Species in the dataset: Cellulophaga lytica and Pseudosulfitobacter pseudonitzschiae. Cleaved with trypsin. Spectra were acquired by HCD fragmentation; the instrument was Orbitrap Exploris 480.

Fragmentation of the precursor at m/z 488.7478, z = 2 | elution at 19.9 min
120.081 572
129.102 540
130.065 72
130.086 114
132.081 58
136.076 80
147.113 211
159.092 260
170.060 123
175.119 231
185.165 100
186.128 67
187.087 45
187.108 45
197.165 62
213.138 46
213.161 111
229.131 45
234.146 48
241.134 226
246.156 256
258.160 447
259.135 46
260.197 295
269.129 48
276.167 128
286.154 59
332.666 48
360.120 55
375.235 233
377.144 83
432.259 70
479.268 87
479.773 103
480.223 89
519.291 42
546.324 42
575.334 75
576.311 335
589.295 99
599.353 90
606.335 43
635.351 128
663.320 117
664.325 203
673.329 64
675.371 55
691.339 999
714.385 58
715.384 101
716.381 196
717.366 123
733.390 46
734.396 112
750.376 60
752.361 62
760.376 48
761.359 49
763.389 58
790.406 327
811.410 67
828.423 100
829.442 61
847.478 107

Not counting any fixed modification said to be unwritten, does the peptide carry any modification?
Negative.

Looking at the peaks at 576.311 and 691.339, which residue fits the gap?
That is a gap of 115.028, so it matches aspartate (D) (residue mass 115.027).

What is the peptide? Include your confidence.
WVDGSGLSR
How sure: 99%

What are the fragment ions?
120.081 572 unassigned
129.102 540 unassigned
130.065 72 unassigned
130.086 114 unassigned
132.081 58 unassigned
136.076 80 unassigned
147.113 211 unassigned
159.092 260 W immonium
170.060 123 unassigned
175.119 231 y1
185.165 100 unassigned
186.128 67 unassigned
187.087 45 unassigned
187.108 45 unassigned
197.165 62 unassigned
213.138 46 unassigned
213.161 111 unassigned
229.131 45 unassigned
234.146 48 unassigned
241.134 226 unassigned
246.156 256 unassigned
258.160 447 a2
259.135 46 unassigned
260.197 295 unassigned
269.129 48 unassigned
276.167 128 unassigned
286.154 59 b2
332.666 48 unassigned
360.120 55 unassigned
375.235 233 y3
377.144 83 unassigned
432.259 70 y4
479.268 87 unassigned
479.773 103 unassigned
480.223 89 unassigned
519.291 42 y5
546.324 42 unassigned
575.334 75 unassigned
576.311 335 y6
589.295 99 unassigned
599.353 90 unassigned
606.335 43 unassigned
635.351 128 unassigned
663.320 117 unassigned
664.325 203 unassigned
673.329 64 y7-H2O
675.371 55 unassigned
691.339 999 y7
714.385 58 unassigned
715.384 101 unassigned
716.381 196 unassigned
717.366 123 unassigned
733.390 46 unassigned
734.396 112 unassigned
750.376 60 unassigned
752.361 62 unassigned
760.376 48 unassigned
761.359 49 unassigned
763.389 58 unassigned
790.406 327 y8
811.410 67 unassigned
828.423 100 unassigned
829.442 61 unassigned
847.478 107 unassigned

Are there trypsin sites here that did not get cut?
Zero.